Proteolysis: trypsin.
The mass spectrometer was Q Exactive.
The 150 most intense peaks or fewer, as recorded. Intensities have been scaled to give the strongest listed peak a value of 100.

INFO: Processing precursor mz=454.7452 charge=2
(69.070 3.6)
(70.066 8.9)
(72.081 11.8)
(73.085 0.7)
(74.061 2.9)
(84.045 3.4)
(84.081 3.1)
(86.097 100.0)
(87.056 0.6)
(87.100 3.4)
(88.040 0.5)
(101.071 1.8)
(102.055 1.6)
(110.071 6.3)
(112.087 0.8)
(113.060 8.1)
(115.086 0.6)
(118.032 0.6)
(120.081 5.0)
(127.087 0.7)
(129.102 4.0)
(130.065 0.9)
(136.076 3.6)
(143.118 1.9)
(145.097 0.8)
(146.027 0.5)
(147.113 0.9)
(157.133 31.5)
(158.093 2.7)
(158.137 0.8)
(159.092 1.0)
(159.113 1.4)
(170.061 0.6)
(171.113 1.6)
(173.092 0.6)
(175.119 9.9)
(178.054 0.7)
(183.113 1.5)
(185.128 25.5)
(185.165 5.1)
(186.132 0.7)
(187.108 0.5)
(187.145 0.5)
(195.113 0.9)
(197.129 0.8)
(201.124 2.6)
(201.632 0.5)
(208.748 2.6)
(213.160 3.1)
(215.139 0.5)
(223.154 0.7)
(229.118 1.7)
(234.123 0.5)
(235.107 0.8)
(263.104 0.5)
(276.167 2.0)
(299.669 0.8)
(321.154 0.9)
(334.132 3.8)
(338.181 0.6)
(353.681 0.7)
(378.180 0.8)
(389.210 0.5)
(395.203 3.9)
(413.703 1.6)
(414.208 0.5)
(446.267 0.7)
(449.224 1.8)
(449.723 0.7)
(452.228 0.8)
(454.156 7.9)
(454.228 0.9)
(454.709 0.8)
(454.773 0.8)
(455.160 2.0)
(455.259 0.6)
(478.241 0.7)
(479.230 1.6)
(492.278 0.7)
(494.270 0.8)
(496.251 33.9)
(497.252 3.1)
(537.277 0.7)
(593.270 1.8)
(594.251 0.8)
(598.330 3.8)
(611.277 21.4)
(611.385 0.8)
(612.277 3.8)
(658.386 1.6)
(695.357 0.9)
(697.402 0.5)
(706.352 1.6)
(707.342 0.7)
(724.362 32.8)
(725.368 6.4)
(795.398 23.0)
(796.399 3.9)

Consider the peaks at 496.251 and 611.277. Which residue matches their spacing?
The interval measures 115.026 and matches aspartate (D), residue mass 115.027.

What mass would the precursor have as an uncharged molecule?
907.476 Da, the result of (m/z minus 1.00728) times 2.

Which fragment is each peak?
175.119 → y1 +R
338.181 → y2 +Y
395.203 → y3 +G
496.251 → y4 +T
611.277 → y5 +D
724.362 → y6 +L
795.398 → y7 +A
185.128 → b2 +IA
158.093 → y1-NH3
321.154 → y2-NH3
378.180 → y3-NH3
478.241 → y4-H2O
593.270 → y5-H2O
594.251 → y5-NH3
706.352 → y6-H2O
353.681 → y6-H2O++
157.133 → a2
201.124 → int. LD-CO
229.118 → int. LD
74.061 → imm(T)
86.097 → imm(L/I)
88.040 → imm(D)
112.087 → imm(R-NH3)
136.076 → imm(Y)
87.100 → imm(L/I) 13C
158.137 → a2 13C
186.132 → b2 13C
497.252 → y4 13C
612.277 → y5 13C
725.368 → y6 13C
796.399 → y7 13C

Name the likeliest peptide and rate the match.
IALDTGYR (99%)

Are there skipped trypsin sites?
No missed sites.

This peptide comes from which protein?
Aldo/keto reductase (RAM_25335, A0A9R0UAD8), residues 36 to 43.

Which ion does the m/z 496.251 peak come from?
m/z 496.251 is labelled y4, which refers to the last 4 residues (TGYR), charge 1+.

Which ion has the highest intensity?
At m/z 86.097 the ion is imm(L/I), which denotes the immonium ion of leucine or isoleucine.